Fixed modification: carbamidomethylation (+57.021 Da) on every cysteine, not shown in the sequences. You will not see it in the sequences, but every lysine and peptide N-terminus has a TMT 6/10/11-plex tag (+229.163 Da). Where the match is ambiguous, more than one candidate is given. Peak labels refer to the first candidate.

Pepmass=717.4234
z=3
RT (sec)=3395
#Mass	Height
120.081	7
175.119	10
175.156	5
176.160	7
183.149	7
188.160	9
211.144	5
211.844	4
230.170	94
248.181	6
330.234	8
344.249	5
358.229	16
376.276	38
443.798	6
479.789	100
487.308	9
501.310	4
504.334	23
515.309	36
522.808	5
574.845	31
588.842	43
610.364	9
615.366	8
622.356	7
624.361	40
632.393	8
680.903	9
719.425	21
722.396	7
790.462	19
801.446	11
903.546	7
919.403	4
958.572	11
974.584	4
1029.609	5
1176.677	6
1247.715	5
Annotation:
ion	m/z
immonium F	120.081
intact tag	230.170
a1	330.234
b1	358.229
y1	376.276
b4²⁺	479.789
y2-NH3	487.308
y2	504.334
b5²⁺	515.309
b6²⁺	588.842
y3-NH3	615.366
b7²⁺	624.361
y3	632.393
b8²⁺	680.903
y4	719.425
y5	790.462
y6	903.546
b4	958.572
y7	974.584
b5	1029.609
b6	1176.677
b7	1247.715
Candidate peptides: {"QKQDAFALASQQK": "99%"}
Calculated monoisotopic mass: 2149.2464 Da
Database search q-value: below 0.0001
Protein: 3-ketoacyl-CoA thiolase B, peroxisomal (Acaa1b, Q8VCH0)
Residues: 197-209
Neutral mass: 2149.248 Da
Order not shown by the fragments: K2-D4

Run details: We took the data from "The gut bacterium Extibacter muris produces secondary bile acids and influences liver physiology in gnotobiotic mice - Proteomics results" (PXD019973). Organism(s): Mus musculus. Experimental condition: material: liver. The peptides come from proteins digested with trypsin. MS used: Q Exactive HF.